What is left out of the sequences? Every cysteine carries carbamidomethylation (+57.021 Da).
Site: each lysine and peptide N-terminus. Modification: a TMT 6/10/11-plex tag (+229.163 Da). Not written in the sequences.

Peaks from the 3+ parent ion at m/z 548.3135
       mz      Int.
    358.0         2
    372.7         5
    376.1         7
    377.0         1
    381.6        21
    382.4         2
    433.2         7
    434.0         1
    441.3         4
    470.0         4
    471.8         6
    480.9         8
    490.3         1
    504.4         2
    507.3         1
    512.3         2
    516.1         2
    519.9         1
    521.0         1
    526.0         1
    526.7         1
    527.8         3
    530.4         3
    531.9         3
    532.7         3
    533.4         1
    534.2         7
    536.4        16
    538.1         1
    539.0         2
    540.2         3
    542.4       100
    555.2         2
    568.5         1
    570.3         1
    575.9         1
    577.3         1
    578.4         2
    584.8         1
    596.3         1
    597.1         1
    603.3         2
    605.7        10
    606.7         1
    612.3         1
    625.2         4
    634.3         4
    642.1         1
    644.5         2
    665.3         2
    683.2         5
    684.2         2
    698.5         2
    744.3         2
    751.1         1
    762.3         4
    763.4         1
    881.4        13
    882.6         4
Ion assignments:
542.4: parent-H2O³⁺
381.6: y5²⁺ or b5-H2O²⁺
881.4: b6
605.7: b9²⁺
433.2: y2
376.1: y1
534.2: y3
683.2: b4
625.2: b10-H2O²⁺
441.3: b6²⁺
684.2: b4 isotope
744.3: y5-H2O
377.0: y1 isotope
434.0: y2 isotope
Peptide: EPNLPTPMTGK
Posterior probability: 0.99
Chemical formula: C67[13C]8H125N15[15N]2O21S
Mass error: +1.3 ppm
Explained intensity: 63%
Taxon: Mus musculus
Precursor neutral mass: 1641.919 Da
Order not fixed by the main ion series: E1-L4, P5-T6, P7-M8

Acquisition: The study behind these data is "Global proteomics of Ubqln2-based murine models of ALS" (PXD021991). Species listed for the study: Homo sapiens and Mus musculus. Proteins were digested with trypsin. The spectra were recorded with CID fragmentation. MS2 resolution: low (0.5 m/z tolerance).